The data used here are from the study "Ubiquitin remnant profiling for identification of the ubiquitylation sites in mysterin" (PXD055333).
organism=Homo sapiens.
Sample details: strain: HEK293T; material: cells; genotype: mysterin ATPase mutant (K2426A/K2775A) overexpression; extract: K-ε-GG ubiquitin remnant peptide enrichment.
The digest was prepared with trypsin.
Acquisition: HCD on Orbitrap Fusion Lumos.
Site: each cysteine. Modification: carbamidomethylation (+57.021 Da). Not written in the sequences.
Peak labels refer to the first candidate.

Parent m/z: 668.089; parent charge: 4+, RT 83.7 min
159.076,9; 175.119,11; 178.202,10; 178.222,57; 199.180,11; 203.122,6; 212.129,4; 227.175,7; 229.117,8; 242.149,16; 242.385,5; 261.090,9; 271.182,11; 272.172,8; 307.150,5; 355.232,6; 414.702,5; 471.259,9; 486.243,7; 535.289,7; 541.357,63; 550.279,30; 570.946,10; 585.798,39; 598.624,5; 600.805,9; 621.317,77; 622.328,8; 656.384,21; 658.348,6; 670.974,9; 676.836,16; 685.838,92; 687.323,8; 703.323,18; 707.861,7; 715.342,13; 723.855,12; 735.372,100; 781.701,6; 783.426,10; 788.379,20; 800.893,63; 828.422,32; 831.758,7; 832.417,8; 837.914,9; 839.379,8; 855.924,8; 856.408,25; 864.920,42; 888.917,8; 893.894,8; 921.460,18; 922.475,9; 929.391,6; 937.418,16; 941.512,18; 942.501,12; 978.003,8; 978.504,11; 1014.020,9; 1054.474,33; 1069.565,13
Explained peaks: b2 = 159.076, y1 = 175.119, int(LL-CO) = 199.180, int(LL) = 227.175, int(VE) = 229.117, int(LQ) = 242.149, y4++ = 271.182, int(LLQ) = 355.232, b8++ = 471.259, b9++ = 535.289, y4 = 541.357, y10++ = 550.279, y11++ = 585.798, b10++ = 600.805, y12++ = 621.317, y5 = 656.384, y13-H2O++ = 676.836, y13++ = 685.838, b6 = 715.342, y14++ = 735.372, y15++ = 800.893, b7 = 828.422, b23+++ = 832.417, y16-H2O++ = 855.924, y16-NH3++ = 856.408, y16++ = 864.920, y17++ = 921.460, b8 = 941.512, y18++ = 978.003, y18++ isotope = 978.504, b9 = 1069.565
Leading candidate: SAQDK[+114.0429]ALLQMVEAAGAAEDDPLRR
Match probability: 0.99
Theoretical neutral mass: 2668.3239 Da
Cleavages seen: 13 of 23
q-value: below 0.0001
Species: Homo sapiens
Neutral mass: 2668.327 Da